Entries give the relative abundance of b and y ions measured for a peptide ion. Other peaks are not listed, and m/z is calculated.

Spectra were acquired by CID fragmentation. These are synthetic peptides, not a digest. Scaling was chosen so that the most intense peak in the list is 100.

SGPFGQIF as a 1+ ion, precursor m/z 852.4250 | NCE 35
389.182 3 b4
407.229 2 y3
446.203 3 b5
464.250 2 y4
574.262 25 b6
687.346 100 b7
708.372 32 y6

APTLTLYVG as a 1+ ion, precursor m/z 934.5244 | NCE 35
484.277 3 b5
552.303 1 y5
597.361 20 b6
760.424 43 b7
859.492 100 b8

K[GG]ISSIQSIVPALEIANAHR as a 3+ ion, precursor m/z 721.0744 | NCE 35
249.133 1 y4^2
265.650 1 b4^2
284.651 2 y5^2
312.178 7 y2
341.193 5 y6^2
356.229 20 b2
383.215 7 y3
386.222 2 b6^2
405.714 3 y7^2
429.738 5 b7^2
443.261 10 b3
462.257 8 y8^2
486.280 10 b8^2
497.258 20 y4
497.775 12 y9^2
530.293 6 b4
535.814 4 b9^2
546.301 79 y10^2
568.295 26 y5
584.340 4 b10^2
595.836 18 y11^2
619.859 5 b11^2
643.377 29 b5
652.378 6 y12^2
676.401 11 b12^2
681.379 22 y6
695.894 18 y13^2
740.922 5 b13^2
759.923 16 y14^2
771.436 10 b6
797.464 3 b14^2
810.422 26 y7
816.465 13 y15^2
832.983 8 b15^2
858.468 16 b7
859.981 26 y16^2
890.004 2 b16^2
903.497 94 y17^2
923.506 14 y8
925.523 9 b17^2
960.039 10 y18^2
971.552 24 b8
994.052 4 b18^2
994.543 16 y9
1070.620 43 b9
1091.596 100 y10
1190.664 12 y11
1238.710 2 b11
1390.780 2 y13

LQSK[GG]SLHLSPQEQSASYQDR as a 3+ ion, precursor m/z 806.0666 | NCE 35
242.150 2 b2
290.146 1 y2
329.182 2 b3
418.204 3 y3
454.751 1 b7^2
511.293 4 b8^2
554.809 9 b9^2
571.320 3 b4
581.268 11 y4
603.336 2 b10^2
606.268 3 y10^2
654.794 66 y11^2
658.352 8 b5
667.365 10 b11^2
668.300 34 y5
698.310 12 y12^2
731.886 21 b12^2
739.337 23 y6
754.852 7 y13^2
771.436 6 b6
795.915 19 b13^2
823.382 10 y14^2
826.369 32 y7
839.431 10 b14^2
874.950 20 b15^2
879.924 5 y15^2
908.495 6 b7
918.466 11 b16^2
923.440 8 y16^2
954.428 16 y8
999.998 4 b17^2
1021.579 10 b8
1044.509 7 y17^2
1064.027 5 b18^2
1083.470 13 y9
1088.025 100 y18^2
1108.611 44 b9
1121.540 5 b19^2
1211.529 3 y10
1308.582 12 y11
1333.722 3 b11
1395.614 6 y12

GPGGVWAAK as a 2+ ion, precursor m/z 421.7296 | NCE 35
147.113 5 y1
155.081 17 b2
212.103 6 b3
218.150 6 y2
269.124 7 b4
289.187 10 y3
344.692 2 y7^2
368.193 20 b5
393.219 50 y8^2
475.266 38 y4
554.272 7 b6
574.335 13 y5
625.309 6 b7
631.356 16 y6
688.378 100 y7
696.346 11 b8

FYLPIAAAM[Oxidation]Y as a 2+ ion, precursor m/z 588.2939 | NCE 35
182.081 3 y1
311.139 16 b2
329.117 10 y2
400.154 78 y3
424.223 22 b3
471.191 28 y4
521.276 2 b4
542.228 28 y5
634.360 25 b5
655.312 1 y6
705.397 34 b6
752.365 41 y7
776.434 100 b7
847.471 11 b8
865.449 4 y8
994.507 10 b9

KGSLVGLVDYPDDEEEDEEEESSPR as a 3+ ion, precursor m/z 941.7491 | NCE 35
272.172 7 y2
273.156 1 b3
328.211 2 b7^2
359.204 24 y3
377.745 1 b8^2
386.240 2 b4
446.236 23 y4
485.308 11 b5
539.220 1 y9^2
542.330 2 b6
565.316 1 b11^2
575.278 31 y5
603.741 4 y10^2
622.830 2 b12^2
655.414 29 b7
668.263 6 y11^2
680.343 4 b13^2
704.321 38 y6
732.784 2 y12^2
744.864 5 b14^2
754.482 33 b8
790.298 2 y13^2
809.386 14 b15^2
833.364 37 y7
847.811 3 y14^2
869.509 29 b9
873.907 26 b16^2
896.337 100 y15^2
931.421 7 b17^2
962.406 18 y8
977.869 32 y16^2
995.942 30 b18^2
1032.572 75 b10
1035.383 26 y17^2
1060.463 38 b19^2
1077.433 35 y9
1084.917 38 y18^2
1124.984 46 b20^2
1129.625 2 b11
1141.459 3 y19^2
1169.969 7 y20^2
1189.506 57 b21^2
1206.476 20 y10
1219.504 4 y21^2
1233.022 98 b22^2
1244.652 7 b12
1276.538 54 b23^2
1335.518 12 y11
1359.679 5 b13
1464.561 3 y12
1488.722 6 b14
1579.588 2 y13
1617.764 4 b15
1694.615 1 y14
1791.667 4 y15

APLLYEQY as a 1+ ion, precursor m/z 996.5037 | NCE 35
282.181 1 b3
310.140 4 y2
395.265 13 b4
439.182 2 y3
558.329 41 b5
602.246 12 y4
687.371 67 b6
715.330 14 y5
815.430 100 b7
828.414 3 y6
925.467 8 y7

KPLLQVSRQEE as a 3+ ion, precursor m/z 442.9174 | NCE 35
148.060 18 y1
226.155 6 b2
277.103 14 y2
290.694 68 b5^2
324.651 28 y5^2
339.239 5 b3
340.229 64 b6^2
374.185 28 y6^2
383.745 23 b7^2
405.162 6 y3
452.323 19 b4
461.795 22 b8^2
494.757 2 y8^2
525.825 20 b9^2
551.299 9 y9^2
561.263 20 y4
580.382 50 b5
590.346 100 b10^2
599.825 4 y10^2
648.295 76 y5
679.450 16 b6
747.363 35 y6

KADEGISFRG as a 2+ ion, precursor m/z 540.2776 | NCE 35
200.139 7 b2
232.140 4 y2
251.119 1 b5^2
315.166 20 b3
351.177 3 b7^2
379.209 8 y3
383.198 1 y7^2
424.711 4 b8^2
440.712 7 y8^2
444.209 11 b4
466.241 65 y4
476.230 11 y9^2
501.230 7 b5
502.762 73 b9^2
579.325 20 y5
614.314 16 b6
636.346 92 y6
701.346 5 b7
765.389 68 y7
848.415 4 b8
880.416 100 y8
951.453 98 y9

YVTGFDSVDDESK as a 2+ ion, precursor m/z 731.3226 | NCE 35
234.145 4 y2
263.139 15 b2
346.659 2 y6^2
363.187 4 y3
364.187 10 b3
421.208 7 b4
478.214 10 y4
521.222 4 y9^2
549.733 4 y10^2
568.277 17 b5
593.241 22 y5
600.257 69 y11^2
649.791 6 y12^2
683.304 15 b6
692.310 15 y6
770.336 2 b7
779.342 29 y7
869.404 7 b8
894.369 56 y8
984.431 9 b9
1041.437 24 y9
1098.459 51 y10
1099.458 25 b10
1199.506 100 y11
1228.500 7 b11
1298.575 4 y12
1315.532 4 b12

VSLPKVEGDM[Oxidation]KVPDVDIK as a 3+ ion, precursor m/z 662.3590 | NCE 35
260.197 20 y2
375.224 4 y3
474.292 12 y4
525.340 2 b5
530.789 23 y9^2
588.302 2 y10^2
589.319 2 y5
600.818 16 b11^2
616.813 4 y11^2
624.408 4 b6
650.352 18 b12^2
681.334 1 y12^2
686.372 41 y6
698.879 1 b13^2
730.869 3 y13^2
753.451 6 b7
756.392 22 b14^2
785.440 12 y7
794.916 2 y14^2
805.927 2 b15^2
843.443 52 y15^2
863.440 100 b16^2
899.985 7 y16^2
913.535 3 y8
919.982 5 b17^2
925.499 22 b9
943.501 7 y17^2
1072.534 3 b10
1200.629 2 b11
1299.698 3 b12

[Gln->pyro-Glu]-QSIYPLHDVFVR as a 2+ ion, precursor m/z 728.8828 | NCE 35
274.187 1 y2
312.155 3 b3
386.709 25 y6^2
411.711 1 b7^2
421.256 9 y3
443.251 4 y7^2
469.224 2 b8^2
475.219 15 b4
491.777 54 y8^2
518.759 1 b9^2
520.324 27 y4
572.271 6 b5
573.309 36 y9^2
629.851 2 y10^2
635.351 39 y5
641.827 3 b11^2
673.367 4 y11^2
685.356 7 b6
772.410 47 y6
822.414 12 b7
885.494 12 y7
937.441 14 b8
982.547 100 y8
1036.510 7 b9
1145.610 3 y9
1183.578 4 b10
1282.647 6 b11